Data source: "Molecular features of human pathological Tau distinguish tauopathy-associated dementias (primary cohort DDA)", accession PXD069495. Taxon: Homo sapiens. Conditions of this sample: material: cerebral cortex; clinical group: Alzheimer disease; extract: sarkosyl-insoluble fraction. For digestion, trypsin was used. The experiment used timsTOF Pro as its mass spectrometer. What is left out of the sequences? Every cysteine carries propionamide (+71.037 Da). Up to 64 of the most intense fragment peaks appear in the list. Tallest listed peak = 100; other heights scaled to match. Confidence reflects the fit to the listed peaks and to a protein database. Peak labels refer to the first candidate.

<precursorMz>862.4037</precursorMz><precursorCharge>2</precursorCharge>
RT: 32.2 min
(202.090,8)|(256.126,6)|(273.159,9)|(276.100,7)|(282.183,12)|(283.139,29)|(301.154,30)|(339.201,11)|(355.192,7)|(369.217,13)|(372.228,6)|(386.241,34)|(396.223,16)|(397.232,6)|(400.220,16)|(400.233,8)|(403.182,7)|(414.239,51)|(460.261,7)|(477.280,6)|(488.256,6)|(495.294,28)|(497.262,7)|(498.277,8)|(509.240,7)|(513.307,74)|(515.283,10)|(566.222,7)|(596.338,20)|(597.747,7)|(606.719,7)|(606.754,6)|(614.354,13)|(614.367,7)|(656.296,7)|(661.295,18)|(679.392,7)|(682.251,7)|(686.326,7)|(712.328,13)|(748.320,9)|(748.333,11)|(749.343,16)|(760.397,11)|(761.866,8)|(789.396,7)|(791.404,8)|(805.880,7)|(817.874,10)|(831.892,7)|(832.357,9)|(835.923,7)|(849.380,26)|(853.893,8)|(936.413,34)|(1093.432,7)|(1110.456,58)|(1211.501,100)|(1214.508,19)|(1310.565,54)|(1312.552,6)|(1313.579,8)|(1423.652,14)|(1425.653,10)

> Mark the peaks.
mz,ion
372.228,y3 +QPK
661.295,y5 +CD
748.333,y6 +S
849.380,y7 +T
936.413,y8 +S
1110.456,y9 +C
1211.501,y10 +T
1310.565,y11 +V
1423.652,y12 +L
712.328,y12++
761.866,y13++ +V
301.154,b4
414.239,b5 +L
513.307,b6 +V
614.354,b7 +T
355.192,y3-NH3
832.357,y7-NH3
1093.432,y9-NH3
597.747,y10-NH3++
283.139,b4-H2O
396.223,b5-H2O
495.294,b6-H2O
596.338,b7-H2O
273.159,a4
386.241,a5
853.893,p-NH3++
276.100,int. TC
488.256,int. LVTC

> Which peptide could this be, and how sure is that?
GGSVLVTCSTSCDQPK - 0.99

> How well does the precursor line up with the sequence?
Calculated m/z 862.4031 implies an error of +0.7 ppm.

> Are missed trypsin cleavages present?
No site was missed.

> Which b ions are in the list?
b4, b5, b6 and b7.